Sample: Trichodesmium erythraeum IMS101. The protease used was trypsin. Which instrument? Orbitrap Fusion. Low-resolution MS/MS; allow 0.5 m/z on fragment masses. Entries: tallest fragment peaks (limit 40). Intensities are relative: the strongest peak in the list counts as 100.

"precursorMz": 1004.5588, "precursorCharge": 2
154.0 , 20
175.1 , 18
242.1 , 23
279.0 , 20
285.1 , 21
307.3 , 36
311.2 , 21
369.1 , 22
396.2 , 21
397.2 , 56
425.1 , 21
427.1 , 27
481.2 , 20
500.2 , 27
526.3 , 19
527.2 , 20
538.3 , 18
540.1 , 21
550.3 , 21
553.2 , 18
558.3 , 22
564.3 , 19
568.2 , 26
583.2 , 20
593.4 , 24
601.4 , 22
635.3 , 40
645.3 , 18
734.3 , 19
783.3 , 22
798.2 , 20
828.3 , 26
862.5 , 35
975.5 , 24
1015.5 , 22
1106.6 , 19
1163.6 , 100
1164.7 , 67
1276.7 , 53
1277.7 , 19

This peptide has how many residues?
Its length is 18 residues.

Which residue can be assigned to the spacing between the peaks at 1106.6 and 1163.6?
The match is glycine (G): gap 57.0, residue mass 57.0.

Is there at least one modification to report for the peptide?
No modification to report.

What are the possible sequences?
MLDGTTLLGMLQVPLHLR [very strong]

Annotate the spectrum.
175.1 y1
425.1 y3
500.2 b5-H2O
538.3 y4
635.3 y5
734.3 y6
862.5 y7
975.5 y8
1015.5 b10-H2O
1106.6 y9
1163.6 y10
1164.7 y10 13C
1276.7 y11
1277.7 y11 13C